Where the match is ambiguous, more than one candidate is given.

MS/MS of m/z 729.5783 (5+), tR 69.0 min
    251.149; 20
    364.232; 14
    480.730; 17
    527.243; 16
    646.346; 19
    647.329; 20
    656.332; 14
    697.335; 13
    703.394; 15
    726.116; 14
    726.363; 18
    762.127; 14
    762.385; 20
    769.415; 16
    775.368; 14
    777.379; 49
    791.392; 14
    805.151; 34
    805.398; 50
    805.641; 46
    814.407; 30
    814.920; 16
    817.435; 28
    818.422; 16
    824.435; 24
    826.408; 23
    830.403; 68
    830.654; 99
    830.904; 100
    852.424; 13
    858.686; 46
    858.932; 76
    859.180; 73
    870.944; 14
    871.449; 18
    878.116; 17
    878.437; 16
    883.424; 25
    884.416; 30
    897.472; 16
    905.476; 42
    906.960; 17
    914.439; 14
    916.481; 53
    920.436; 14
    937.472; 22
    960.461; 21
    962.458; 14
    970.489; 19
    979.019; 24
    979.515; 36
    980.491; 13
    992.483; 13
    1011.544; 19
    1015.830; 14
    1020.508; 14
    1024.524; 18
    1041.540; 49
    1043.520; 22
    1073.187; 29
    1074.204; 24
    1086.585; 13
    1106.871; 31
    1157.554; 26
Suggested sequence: IVITGDADIDHDQVLVQAIKEAKEQHPDMSVTK, 90%
Theoretical neutral mass: 3642.8563 Da
Precursor mass error: -0.3 ppm
Bonds covered: 9 of 32
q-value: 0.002
Protein's organism: Mus musculus
Marked peaks: 647.329: y17+++; 697.335: b13++; 777.379: y7; 805.398: y14-H2O++; 814.407: y14++; 870.944: y15++; 871.449: y15++ iso1; 897.472: y16-H2O++; 914.439: y8; 970.489: y17++; 1015.830: y27+++; 1073.187: y29+++; 1106.871: y30+++

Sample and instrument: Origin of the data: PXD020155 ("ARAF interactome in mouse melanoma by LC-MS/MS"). The sample derives from Mus musculus. Conditions of this sample: strain: NRAS-mutated mouse melanoma cells; material: cultured melanoma cells; medium: HAM F-12 with 10% fetal bovine serum; extract: anti-ARAF immunoprecipitation, on-bead tryptic digest. Protein digestion was performed with trypsin. The spectra come from Q Exactive HF-X, and fragmentation was by HCD.